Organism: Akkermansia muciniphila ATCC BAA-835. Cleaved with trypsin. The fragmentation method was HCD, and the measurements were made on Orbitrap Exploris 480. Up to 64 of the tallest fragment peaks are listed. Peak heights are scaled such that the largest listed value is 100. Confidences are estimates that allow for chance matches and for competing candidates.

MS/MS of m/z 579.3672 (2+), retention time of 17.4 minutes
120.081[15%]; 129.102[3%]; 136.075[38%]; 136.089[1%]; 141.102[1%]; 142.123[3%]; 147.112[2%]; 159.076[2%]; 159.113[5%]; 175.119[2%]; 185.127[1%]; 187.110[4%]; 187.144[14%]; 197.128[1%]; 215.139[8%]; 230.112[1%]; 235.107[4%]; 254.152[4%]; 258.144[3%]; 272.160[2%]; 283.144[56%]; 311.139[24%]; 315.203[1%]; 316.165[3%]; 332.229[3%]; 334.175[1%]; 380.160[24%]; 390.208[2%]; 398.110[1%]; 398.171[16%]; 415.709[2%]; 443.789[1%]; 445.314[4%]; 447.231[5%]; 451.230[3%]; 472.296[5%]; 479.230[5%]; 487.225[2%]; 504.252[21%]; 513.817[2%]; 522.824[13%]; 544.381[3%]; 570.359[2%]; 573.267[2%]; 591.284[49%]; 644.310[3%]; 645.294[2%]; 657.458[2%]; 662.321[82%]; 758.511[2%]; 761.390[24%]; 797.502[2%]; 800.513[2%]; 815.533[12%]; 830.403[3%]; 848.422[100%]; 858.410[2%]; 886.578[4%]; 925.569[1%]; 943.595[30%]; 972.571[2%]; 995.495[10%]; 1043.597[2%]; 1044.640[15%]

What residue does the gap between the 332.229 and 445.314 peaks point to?
The peaks are 113.085 apart, matching leucine or isoleucine (L/I) with residue mass 113.084.

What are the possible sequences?
ITGAGTLVLGKK, 99%

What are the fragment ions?
  129.10 y1-H2O
  147.11 y1
  187.14 a2
  197.13 b2-H2O
  215.14 b2
  254.15 b3-H2O
  272.16 b3
  315.20 y3-NH3
  332.23 y3
  443.79 y9++
  445.31 y4
  472.30 y10++
  513.82 y11-H2O++
  522.82 y11++
  544.38 y5
  570.36 p-H2O++
  657.46 y6
  758.51 y7
  815.53 y8
  886.58 y9
  943.60 y10
  1044.64 y11
Looks chimeric with: YFSVASGGGTGR [z=2] - y1 175.12, b2 311.14, y4 390.21, b3 398.17, y5 447.23, y6 504.25, y7 591.28, y8 662.32, y9 761.39, y10 848.42, y11 995.50